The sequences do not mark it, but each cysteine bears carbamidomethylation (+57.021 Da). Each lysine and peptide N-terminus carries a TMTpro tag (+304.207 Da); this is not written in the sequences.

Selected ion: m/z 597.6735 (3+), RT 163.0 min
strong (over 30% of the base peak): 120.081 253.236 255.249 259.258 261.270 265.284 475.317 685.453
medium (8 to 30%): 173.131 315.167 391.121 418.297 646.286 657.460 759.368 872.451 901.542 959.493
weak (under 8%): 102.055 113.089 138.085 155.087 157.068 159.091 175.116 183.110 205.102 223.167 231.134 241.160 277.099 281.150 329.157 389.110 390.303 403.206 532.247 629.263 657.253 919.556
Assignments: 175.12 = y1 +R, 403.21 = y3 +NN, 532.25 = y4 +E, 646.29 = y5 +N, 759.37 = y6 +L, 872.45 = y7 +L, 959.49 = y8 +S, 418.30 = b1 +L, 475.32 = b2 +G, 685.45 = b4 +PL, 919.56 = b6 +FS, 629.26 = y5-NH3, 901.54 = b6-H2O, 390.30 = a1, 657.46 = a4, 102.06 = immonium E, 120.08 = immonium F
Candidate sequences:
  LGPLFSLLNENNR - 99%
Mods: only the fixed ones; Precursor mass error: -1.4 ppm; Intensity explained: 54%; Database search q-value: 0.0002; Measured neutral mass: 1789.999 Da; Order taken from the database: P3-L4

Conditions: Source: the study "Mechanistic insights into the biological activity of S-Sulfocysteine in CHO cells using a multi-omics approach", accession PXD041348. The biological source of the sample is Cricetulus griseus. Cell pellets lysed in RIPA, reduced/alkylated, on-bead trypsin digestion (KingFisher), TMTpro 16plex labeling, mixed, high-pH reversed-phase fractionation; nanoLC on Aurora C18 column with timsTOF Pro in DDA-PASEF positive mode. For digestion, trypsin was used. Acquisition instrument: timsTOF Pro.